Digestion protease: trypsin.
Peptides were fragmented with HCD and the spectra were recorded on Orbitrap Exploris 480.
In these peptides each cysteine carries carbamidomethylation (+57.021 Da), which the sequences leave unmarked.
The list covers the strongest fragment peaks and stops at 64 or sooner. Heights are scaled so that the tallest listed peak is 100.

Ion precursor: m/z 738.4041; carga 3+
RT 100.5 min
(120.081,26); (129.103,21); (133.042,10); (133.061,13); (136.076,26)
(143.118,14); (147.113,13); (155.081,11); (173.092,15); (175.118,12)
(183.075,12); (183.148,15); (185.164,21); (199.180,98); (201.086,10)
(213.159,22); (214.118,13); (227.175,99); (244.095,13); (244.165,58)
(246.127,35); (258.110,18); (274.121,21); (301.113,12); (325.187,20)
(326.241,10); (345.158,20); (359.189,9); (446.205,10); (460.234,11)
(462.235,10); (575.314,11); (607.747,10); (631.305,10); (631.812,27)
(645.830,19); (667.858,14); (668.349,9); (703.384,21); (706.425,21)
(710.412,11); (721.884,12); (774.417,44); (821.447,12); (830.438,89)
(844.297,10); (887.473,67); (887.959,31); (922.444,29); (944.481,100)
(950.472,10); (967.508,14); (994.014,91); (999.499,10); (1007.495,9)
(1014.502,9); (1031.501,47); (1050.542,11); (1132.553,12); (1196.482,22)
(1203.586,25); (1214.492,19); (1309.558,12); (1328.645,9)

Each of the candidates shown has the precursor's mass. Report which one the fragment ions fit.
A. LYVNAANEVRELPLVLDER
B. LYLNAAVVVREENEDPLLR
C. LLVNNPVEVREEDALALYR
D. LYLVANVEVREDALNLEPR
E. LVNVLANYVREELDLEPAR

Choice C, LLVNNPVEVREEDALALYR. For the b and y ions, the match counts are 2 for A, 3 for B, 11 for C, 2 for D and 3 for E.

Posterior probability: 99%
Fragment matches:
ion	m/z
y1	175.118
y6	706.425
y7	821.447
y11^2+	667.858
y14^2+	830.438
y15^2+	887.473
y16^2+	944.481
y17^2+	994.014
y18^2+	1050.542
b2	227.175
b3	326.241
a2	199.180
int(LV-28)	185.164
int(LV)	213.159
int(VN)	214.118
Y immonium	136.076
Looks chimeric with: EAGIGSSSHSADDILAQLM[Oxidation]APK/3 at m/z 738.70, with y1 147.113, b2 201.086, y2 244.165, b3 258.110, y4 462.235, y6 703.384, y7 774.417, b13 1214.492